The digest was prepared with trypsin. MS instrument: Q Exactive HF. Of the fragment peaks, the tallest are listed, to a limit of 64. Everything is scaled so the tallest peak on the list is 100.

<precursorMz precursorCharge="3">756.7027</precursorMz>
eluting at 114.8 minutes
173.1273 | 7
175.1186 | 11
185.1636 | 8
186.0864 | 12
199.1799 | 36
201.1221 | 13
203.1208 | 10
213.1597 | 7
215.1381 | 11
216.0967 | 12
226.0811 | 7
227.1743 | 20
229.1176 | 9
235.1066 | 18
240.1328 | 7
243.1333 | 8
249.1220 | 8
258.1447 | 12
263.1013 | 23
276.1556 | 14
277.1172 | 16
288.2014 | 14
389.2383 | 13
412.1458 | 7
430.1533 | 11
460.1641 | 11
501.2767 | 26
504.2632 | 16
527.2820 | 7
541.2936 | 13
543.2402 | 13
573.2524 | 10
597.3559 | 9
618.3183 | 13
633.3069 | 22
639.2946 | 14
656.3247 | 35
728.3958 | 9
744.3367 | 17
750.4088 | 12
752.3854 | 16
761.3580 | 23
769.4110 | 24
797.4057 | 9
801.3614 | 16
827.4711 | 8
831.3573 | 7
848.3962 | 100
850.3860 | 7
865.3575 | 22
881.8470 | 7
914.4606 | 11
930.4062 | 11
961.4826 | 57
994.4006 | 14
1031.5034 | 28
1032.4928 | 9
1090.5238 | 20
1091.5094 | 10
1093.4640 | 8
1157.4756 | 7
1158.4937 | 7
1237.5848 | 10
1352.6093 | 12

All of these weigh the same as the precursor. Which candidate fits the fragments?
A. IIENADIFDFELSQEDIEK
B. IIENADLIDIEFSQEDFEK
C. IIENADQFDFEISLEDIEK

A (IIENADIFDFELSQEDIEK). Matches (b and y ions) = 15 for A, 6 for B and 7 for C.

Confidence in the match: confident
Annotated peaks: y2 276.1556, y3 389.2383, y4 504.2632, y5 633.3069, y6 761.3580, y7 848.3962, y8 961.4826, y9 1090.5238, y10 1237.5848, y11 1352.6093, b2 227.1743, b5 541.2936, b6 656.3247, b7 769.4110, b9 1031.5034, y2-H2O 258.1447, y6-NH3 744.3367, y7-NH3 831.3573, b6-NH3 639.2946, b7-NH3 752.3854, a2 199.1799, int LS-CO 173.1273, int NA 186.0864, int LS 201.1221, int IE-CO 215.1381, int SQ 216.0967, int DI 229.1176, int FD-CO 235.1066, int IE 243.1333, int FE-CO 249.1220, int FD 263.1013, int FE 277.1172, int ENAD 430.1533, int SQED 460.1641